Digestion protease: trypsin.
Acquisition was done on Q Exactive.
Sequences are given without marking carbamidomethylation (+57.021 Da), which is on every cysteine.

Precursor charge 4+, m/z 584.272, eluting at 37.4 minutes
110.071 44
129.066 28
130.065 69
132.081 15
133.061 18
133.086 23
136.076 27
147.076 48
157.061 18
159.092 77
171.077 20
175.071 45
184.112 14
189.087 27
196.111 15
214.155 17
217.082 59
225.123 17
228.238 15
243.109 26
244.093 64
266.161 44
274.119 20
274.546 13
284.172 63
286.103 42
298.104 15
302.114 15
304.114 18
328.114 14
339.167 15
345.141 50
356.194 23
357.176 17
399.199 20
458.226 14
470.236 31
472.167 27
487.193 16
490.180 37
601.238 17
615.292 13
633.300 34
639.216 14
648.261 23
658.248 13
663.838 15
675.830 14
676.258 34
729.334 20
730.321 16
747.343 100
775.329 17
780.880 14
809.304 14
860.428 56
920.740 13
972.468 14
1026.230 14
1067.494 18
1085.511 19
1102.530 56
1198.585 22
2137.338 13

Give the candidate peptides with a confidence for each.
SSEADWVTDQLNQINYADHK [99%]

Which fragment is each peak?
y2 = 284.172 | y3 = 399.199 | y4 = 470.236 | y5 = 633.300 | y6 = 747.343 | y7 = 860.428 | y9 = 1102.530 | b2 = 175.071 | b3 = 304.114 | b5 = 490.180 | b6 = 676.258 | b7 = 775.329 | y2-H2O = 266.161 | y5-H2O = 615.292 | y6-H2O = 729.334 | y6-NH3 = 730.321 | y9-NH3 = 1085.511 | y10-NH3 = 1198.585 | b2-H2O = 157.061 | b3-H2O = 286.103 | b5-H2O = 472.167 | b6-H2O = 658.248 | a2 = 147.076 | a6 = 648.261 | int(SE-CO) = 189.087 | int(SE) = 217.082 | int(NQ) = 243.109 | int(DQ) = 244.093 | int(DW-CO) = 274.119 | int(DW) = 302.114 | int(TDQ) = 345.141 | int(QLN) = 356.194 | int(DQL) = 357.176 | int(TDQL) = 458.226 | int(YADH) = 487.193 | immonium H = 110.071 | immonium Y = 136.076 | immonium W = 159.092

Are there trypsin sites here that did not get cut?
There are none.

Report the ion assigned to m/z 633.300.
m/z 633.300 corresponds to y5, i.e. the last 5 residues (YADHK), charge 1+.

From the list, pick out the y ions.
y2, y3, y4, y5, y6, y7 and y9.

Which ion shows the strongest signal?
The peak at m/z 747.343 is y6: the last 6 residues (NYADHK), charge 1+.